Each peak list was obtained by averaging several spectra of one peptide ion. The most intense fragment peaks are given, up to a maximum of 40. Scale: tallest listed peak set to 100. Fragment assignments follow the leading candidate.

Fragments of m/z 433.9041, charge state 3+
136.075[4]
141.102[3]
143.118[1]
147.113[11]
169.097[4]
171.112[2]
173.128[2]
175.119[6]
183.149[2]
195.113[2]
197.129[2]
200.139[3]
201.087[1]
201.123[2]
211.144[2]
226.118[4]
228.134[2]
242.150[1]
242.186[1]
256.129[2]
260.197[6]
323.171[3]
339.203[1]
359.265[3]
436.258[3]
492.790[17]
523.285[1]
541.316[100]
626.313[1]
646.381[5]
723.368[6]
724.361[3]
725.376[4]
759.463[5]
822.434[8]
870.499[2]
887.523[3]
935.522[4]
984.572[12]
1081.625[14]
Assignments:
- 141.102: internal AP-CO
- 147.113: y1
- 169.097: internal AP
- 173.128: internal IS-CO
- 195.113: internal PP
- 201.087: internal AE
- 201.123: internal IS
- 226.118: internal PQ
- 242.150: internal QI
- 242.186: y2-H2O
- 260.197: y2
- 323.171: internal PPQ
- 339.203: internal PQI
- 359.265: y3
- 436.258: internal PPQI
- 492.790: y9++
- 523.285: internal PPQIS
- 541.316: y10++
- 626.313: internal PQISAE
- 646.381: y6
- 759.463: y7
- 870.499: y8-NH3
- 887.523: y8
- 984.572: y9
- 1081.625: y10
Assignment: M[Oxidation]APPQISAEVLK 99%
Modified residues: oxidation on M1 | Cleavages seen: 8 of 11 | Protein: Chaperone protein DnaK (dnaK, P0A6Y8)

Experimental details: Organism: Escherichia coli. Which fragmentation method? HCD.